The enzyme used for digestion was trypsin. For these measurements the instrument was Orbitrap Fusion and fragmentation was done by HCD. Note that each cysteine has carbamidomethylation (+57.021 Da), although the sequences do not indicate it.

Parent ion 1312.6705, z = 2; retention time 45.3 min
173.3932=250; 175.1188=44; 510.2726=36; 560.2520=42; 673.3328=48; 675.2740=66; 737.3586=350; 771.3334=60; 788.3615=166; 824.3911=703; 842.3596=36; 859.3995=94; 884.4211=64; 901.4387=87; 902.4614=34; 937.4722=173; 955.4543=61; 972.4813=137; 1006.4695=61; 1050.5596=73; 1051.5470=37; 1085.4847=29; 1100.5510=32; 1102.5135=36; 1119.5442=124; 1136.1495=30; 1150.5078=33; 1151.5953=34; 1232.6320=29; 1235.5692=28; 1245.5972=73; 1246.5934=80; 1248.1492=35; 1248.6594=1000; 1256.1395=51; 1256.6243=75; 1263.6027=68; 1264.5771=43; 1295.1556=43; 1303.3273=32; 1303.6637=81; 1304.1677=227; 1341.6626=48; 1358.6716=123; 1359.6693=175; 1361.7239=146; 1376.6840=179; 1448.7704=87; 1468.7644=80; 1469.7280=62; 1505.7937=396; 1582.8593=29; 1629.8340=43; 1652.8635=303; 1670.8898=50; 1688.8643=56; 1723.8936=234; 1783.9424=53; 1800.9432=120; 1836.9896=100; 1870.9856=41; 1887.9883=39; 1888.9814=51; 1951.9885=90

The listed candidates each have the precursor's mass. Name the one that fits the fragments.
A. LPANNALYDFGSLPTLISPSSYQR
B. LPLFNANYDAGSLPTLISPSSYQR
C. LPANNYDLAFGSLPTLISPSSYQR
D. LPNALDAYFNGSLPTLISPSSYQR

Choose C, LPANNYDLAFGSLPTLISPSSYQR. b and y ion matches: 19 for A, 16 for B, 25 for C and 16 for D.

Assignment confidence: confident
Explained peaks: 175.1188 -> y1 | 737.3586 -> y6 | 824.3911 -> y7 | 937.4722 -> y8 | 1050.5596 -> y9 | 1151.5953 -> y10 | 1248.6594 -> y11 | 1361.7239 -> y12 | 1448.7704 -> y13 | 1505.7937 -> y14 | 1652.8635 -> y15 | 1723.8936 -> y16 | 1836.9896 -> y17 | 1951.9885 -> y18 | 1256.1395 -> y23(2+) | 510.2726 -> b5 | 673.3328 -> b6 | 788.3615 -> b7 | 901.4387 -> b8 | 972.4813 -> b9 | 1119.5442 -> b10 | 1263.6027 -> b12 | 1376.6840 -> b13 | 1800.9432 -> b17 | 1887.9883 -> b18 | 771.3334 -> b7-NH3 | 884.4211 -> b8-NH3 | 955.4543 -> b9-NH3 | 1102.5135 -> b10-NH3 | 1245.5972 -> b12-H2O | 1358.6716 -> b13-H2O | 1359.6693 -> b13-NH3 | 1783.9424 -> b17-NH3 | 1870.9856 -> b18-NH3 | 1303.6637 -> prec-H2O(2+) | 1304.1677 -> prec-NH3(2+) | 675.2740 -> internal PANNYD | 1246.5934 -> b12-H2O isotope | 1888.9814 -> b18 isotope